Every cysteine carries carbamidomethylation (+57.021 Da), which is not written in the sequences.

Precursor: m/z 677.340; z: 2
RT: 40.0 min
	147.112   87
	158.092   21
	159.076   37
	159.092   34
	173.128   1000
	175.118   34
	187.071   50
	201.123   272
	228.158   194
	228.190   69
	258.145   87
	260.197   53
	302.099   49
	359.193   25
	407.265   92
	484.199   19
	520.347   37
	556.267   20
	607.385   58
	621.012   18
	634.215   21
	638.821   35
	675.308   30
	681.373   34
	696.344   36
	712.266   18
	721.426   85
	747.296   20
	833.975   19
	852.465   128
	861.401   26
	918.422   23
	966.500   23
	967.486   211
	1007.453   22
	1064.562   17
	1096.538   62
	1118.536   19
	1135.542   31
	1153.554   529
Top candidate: SLGEDMNSLFIK
Confidence: 99%
Mods: none
Calculated mass: 1352.6646 Da
Matched intensity: 80%
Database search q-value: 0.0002
Protein: Tetratricopeptide repeat domain 39D (TTC39D, F6WXM7)
Residues: 398-409
Organism: Equus caballus
Stretches of unproven order: S1-L2
Fragment matches:
147.112: y(1)
260.197: y(2)
407.265: y(3)
520.347: y(4)
607.385: y(5)
721.426: y(6)
852.465: y(7)
967.486: y(8)
1096.538: y(9)
1153.554: y(10)
201.123: b(2)
258.145: b(3)
747.296: b(7)
1135.542: y(10)-H2O
484.199: b(5)-H2O
173.128: a(2)
159.076: int(GE-CO)
187.071: int(GE)
302.099: int(GED)

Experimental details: The sample originates from Equus caballus. Conditions of this sample: material: spermatozoa (semen pellet). Digested with trypsin. Instrument used: Q Exactive HF. Fragmentation used: HCD.